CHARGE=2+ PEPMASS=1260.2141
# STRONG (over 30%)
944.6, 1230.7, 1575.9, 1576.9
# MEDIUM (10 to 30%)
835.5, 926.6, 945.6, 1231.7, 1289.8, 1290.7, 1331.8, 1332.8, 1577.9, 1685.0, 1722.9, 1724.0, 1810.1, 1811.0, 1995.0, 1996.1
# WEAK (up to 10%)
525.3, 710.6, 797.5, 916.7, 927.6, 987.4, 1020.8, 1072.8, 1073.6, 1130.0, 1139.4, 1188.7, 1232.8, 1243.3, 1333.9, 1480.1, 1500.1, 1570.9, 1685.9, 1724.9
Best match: KVAIIGQSFPFTPIANPAYFIPK
Posterior probability: 90%
Mods: none; Calculated monoisotopic mass: 2518.3988 Da; Backbone bonds with an ion: 9 of 22; Residues whose order the peaks leave open: K1-I5, G6-Q7, P10-F11, P13-I14, P17-K23
Assignments: 1575.9 y14; 1576.9 y14 isotope; 1230.7 y11; 944.6 b9; 1722.9 y15; 1231.7 y11 isotope; 1289.8 b12; 1996.1 y18 isotope; 1724.0 y15 isotope; 945.6 b9 isotope; 835.5 y7; 926.6 b9-H2O; 1810.1 y16; 1811.0 y16 isotope; 1995.0 y18; 1685.0 b16; 1290.7 b12 isotope; 1331.8 y12; 1188.7 b11; 1685.9 b16 isotope; 797.5 b8; 710.6 b7; 916.7 a9; 525.3 b5; 1570.9 b15; 1020.8 y9; 1500.1 b14

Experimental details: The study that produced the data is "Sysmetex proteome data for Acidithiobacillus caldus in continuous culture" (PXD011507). Organism: Acidithiobacillus caldus. Sample details: strain: DSM 8584; genome: GCF_000175575.2; setting: axenic continuous culture, 38 °C; medium: Mackintosh basal salt medium with 5 mM potassium tetrathionate, pH 2.0. The proteins underwent trypsin digestion. Tandem mass spectra were obtained on LTQ Orbitrap Elite by means of CID fragmentation. Expect fragment mass errors of up to 0.5 m/z.